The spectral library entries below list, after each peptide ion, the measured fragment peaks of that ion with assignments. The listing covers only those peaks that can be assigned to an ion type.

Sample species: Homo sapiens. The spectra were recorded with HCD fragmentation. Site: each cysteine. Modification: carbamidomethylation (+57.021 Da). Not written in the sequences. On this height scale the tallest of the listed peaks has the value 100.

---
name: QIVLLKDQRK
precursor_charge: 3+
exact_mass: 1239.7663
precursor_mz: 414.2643
mz_values: [129.103, 130.087, 147.113, 185.165, 199.181, 213.161, 214.156, 216.140, 224.140, 227.176, 273.653, 323.207, 324.189, 329.187, 337.702, 394.244, 396.752, 408.259, 431.273, 436.290, 450.786, 500.320, 546.301, 547.841, 549.378, 556.864, 674.395, 787.480]
intensity_values: [70, 10, 14, 16, 23, 16, 21, 7, 13, 10, 8, 20, 11, 10, 26, 59, 8, 100, 50, 26, 70, 69, 56, 8, 7, 7, 37, 20]
ion: ["y1-18", "y1-17", "y1", "int IV-28", "int LL-28", "int IV", "a2", "y3^2", "b2-18", "int LL", "y4^2", "b3-18", "b3-17", "y5-17^2", "y5^2", "y6^2", "b7-18^2", "precursor-18^3", "y3", "b4-18", "y7^2", "y8^2", "y4", "b9^2", "b5-18", "y9^2", "y5", "y6"]
Conf.: very strong